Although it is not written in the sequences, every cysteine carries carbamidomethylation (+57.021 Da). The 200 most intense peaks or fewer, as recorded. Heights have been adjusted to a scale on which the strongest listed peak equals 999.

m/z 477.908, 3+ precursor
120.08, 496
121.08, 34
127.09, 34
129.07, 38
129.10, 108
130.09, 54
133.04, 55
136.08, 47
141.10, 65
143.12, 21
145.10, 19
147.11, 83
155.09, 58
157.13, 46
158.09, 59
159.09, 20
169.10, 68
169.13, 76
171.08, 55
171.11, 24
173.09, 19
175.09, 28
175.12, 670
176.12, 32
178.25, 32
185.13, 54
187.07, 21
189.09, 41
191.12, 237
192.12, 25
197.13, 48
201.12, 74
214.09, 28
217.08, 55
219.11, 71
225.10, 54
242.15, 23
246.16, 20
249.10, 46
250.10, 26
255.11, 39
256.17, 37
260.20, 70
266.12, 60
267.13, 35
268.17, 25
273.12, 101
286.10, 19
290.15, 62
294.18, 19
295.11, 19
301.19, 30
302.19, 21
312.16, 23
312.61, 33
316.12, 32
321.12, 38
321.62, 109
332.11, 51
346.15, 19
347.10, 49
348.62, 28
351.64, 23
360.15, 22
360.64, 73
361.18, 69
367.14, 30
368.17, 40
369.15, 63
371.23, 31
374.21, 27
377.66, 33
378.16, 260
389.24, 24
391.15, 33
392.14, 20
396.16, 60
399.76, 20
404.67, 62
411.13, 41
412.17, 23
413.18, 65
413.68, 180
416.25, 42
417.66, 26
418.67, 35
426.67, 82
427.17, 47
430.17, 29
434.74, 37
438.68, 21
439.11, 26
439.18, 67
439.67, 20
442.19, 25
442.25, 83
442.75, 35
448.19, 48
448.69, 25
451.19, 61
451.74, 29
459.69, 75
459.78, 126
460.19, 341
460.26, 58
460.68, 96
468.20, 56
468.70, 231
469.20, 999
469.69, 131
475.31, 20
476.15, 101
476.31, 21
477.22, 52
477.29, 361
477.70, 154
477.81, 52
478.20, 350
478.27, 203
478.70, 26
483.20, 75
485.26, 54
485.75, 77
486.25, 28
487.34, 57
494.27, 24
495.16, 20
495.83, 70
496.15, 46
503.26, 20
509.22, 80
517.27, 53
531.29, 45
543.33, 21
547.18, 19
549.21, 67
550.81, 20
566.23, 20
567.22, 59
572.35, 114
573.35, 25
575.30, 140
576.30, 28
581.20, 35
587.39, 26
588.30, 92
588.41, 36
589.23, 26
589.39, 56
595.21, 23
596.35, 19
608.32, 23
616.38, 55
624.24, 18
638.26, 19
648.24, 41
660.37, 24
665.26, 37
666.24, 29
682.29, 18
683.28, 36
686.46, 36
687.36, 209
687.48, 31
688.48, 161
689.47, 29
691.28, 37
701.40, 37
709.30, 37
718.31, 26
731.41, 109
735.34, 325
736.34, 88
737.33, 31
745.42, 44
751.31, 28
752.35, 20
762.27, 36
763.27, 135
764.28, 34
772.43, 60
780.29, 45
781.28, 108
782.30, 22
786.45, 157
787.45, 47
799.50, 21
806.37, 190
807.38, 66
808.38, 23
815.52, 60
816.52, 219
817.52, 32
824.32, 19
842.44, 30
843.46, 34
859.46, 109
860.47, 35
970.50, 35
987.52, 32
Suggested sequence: TDDLQNEEALKR [highly likely]
Monoisotopic mass: 1430.7001 Da
Share of listed intensity explained: 11%
Bond coverage: 8 of 11
Neutral mass: 1430.702 Da
Order not fixed by the main ion series: T1-D2, A9-K11
Peak identities:
175.12 → y1
487.34 → y4
616.38 → y5
745.42 → y6
859.46 → y7
987.52 → y8
494.27 → y8++
550.81 → y9++
608.32 → y10++
217.08 → b2
332.11 → b3
158.09 → y1-NH3
842.44 → y7-NH3
970.50 → y8-NH3
485.26 → y8-H2O++
485.75 → y8-NH3++
189.09 → a2
176.12 → y1 iso1
486.25 → y8-NH3++ iso1
860.47 → y7 iso1
Likely also present: FACGEEIK, 2+, precursor 477.23. Ions: y1 147.11, b2 219.11, y2 260.20, y3 389.24, y5 575.30, y6 735.34, y7 806.37

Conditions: The sample was sourced from Moorella thermoacetica ATCC 39073. Recorded for this sample: strain: ATCC 39073. The sample was digested using trypsin. The instrument was Orbitrap Fusion Lumos, and the fragmentation method was HCD.